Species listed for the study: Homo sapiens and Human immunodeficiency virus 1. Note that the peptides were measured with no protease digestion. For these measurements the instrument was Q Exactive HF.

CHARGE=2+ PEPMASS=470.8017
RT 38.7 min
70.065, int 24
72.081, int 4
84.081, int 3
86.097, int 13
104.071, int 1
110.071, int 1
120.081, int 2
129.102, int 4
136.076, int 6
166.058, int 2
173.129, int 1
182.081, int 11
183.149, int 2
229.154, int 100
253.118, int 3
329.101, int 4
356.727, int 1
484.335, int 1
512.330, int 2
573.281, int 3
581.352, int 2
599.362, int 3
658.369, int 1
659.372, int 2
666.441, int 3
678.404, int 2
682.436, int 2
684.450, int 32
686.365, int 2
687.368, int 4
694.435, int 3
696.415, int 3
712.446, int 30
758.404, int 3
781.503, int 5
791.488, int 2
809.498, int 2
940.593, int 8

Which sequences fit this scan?
RAKGVSIPL [85%]; else RKEKGLPI [10%]
The fragments do not clearly separate these candidates.

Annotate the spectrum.
229.154 y2; 684.450 a7; 712.446 b7; 70.065 P immonium; 86.097 L/I immonium; 940.593 prec; 781.503 a8; 72.081 V immonium; 599.362 b6; 84.081 K-NH3 immonium; 694.435 b7-H2O; 581.352 b6-H2O; 512.330 b5; 791.488 b8-H2O; 809.498 b8; 356.727 b7(2+); 484.335 a5

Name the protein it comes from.
GRB10-interacting GYF protein 2 (GIGYF2, Q6Y7W6, Homo sapiens), residues 520 to 528.

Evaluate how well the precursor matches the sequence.
That is an error of +2.4 ppm, since the calculated m/z is 470.8006.

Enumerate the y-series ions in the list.
y2.

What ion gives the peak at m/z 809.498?
m/z: 809.498 | Ion: b8 | Description: the first 8 residues (RAKGVSIP), charge 1+